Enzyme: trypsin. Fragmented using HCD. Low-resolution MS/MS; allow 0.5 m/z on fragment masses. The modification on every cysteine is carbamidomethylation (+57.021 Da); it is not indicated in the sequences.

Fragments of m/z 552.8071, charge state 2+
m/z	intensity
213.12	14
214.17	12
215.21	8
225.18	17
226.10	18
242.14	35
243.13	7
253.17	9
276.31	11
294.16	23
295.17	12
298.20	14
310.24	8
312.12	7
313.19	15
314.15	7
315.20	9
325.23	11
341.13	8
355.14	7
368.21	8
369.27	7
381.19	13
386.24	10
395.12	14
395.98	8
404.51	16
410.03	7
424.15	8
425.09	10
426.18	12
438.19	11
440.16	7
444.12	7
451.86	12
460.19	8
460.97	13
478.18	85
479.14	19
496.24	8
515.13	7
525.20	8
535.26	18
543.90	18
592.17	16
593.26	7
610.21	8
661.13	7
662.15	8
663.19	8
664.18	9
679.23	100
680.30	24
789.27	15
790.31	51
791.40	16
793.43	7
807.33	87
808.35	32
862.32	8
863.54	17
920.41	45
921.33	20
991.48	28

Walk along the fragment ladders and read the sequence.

Precursor m/z 552.8071 at 2+ works out to 1103.600 Da neutral mass.

Take water plus a proton (19.018) as the start and read the y series from the C-terminus:
y2 294.16: +275.14 = a gap (could be C(+57.02) + D, or F + K/Q, or K/Q + M(+15.99), in either order)
y3 381.19: +87.03 = S
y4 478.18: +96.99 = P
y5 592.17: +113.99 = N
y6 679.23: +87.06 = S
y7 807.33: +128.10 = K/Q
y8 920.41: +113.08 = L/I
y9 991.48: +71.07 = A
From the last y ion to the intact peptide (MH+): 113.13 = L/I

b ions in order from the N-terminus, measured from a proton (1.007):
b? 298.20: +297.19 = a gap (could be C(+57.02) + H, in either order)
b? 426.18: +127.98 = K/Q

These singly charged ions give only part of the sequence: LAL(K/Q)SNPS[275.14]. L = Leu or Ile.

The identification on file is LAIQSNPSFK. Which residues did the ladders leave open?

FK accounts for the 275.14 gap (calc. 275.163).
The peptide's calculated mass is 1103.598 Da.

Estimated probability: 99%
Peaks accounted for:
294.16: y2 +FK
381.19: y3 +S
478.18: y4 +P
592.17: y5 +N
679.23: y6 +S
807.33: y7 +Q
920.41: y8 +I
460.97: y8^2
991.48: y9 +A
298.20: b3 +LAI
426.18: b4 +Q
460.19: y4-H2O
790.31: y7-NH3
610.21: b6-NH3
793.43: b8-H2O
543.90: p-H2O^2
479.14: y4+i
593.26: y5+i
680.30: y6+i
791.40: y7-NH3+i
808.35: y7+i
921.33: y8+i